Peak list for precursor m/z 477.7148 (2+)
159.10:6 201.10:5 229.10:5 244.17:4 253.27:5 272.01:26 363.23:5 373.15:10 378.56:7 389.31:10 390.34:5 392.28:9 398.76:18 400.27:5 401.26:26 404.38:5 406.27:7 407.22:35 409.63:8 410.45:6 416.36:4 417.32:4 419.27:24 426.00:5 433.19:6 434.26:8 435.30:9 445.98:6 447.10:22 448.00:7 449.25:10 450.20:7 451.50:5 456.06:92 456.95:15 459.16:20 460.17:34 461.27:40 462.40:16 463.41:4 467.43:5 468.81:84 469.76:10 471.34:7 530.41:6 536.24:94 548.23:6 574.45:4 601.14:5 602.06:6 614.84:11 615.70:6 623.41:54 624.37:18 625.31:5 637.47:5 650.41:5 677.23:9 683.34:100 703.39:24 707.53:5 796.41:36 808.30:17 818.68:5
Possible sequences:
1. [Carbamyl]-DLFEEMK - more likely than not, 80%
2. something else - less likely, 20%
Observed mass: 953.415 Da
Marked peaks:
b1	159.10
a2	244.17
b2	272.01
y6^2	398.76
b3-H2O	401.26
y3	407.22
b3	419.27
p-H2O^2	468.81
y4	536.24
b4	548.23
b5	677.23
y5	683.34
y6	796.41
b6	808.30

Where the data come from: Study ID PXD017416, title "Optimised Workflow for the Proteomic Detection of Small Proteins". The sample is from Bacillus subtilis subsp. subtilis str. 168. Recorded for this sample: strain: 168 trp+; material: cells; extract: Lys-C digest; method: LTQ Orbitrap Elite, CID. The method of fragmentation was CID. The fragment scans are low resolution (about ±0.5 m/z).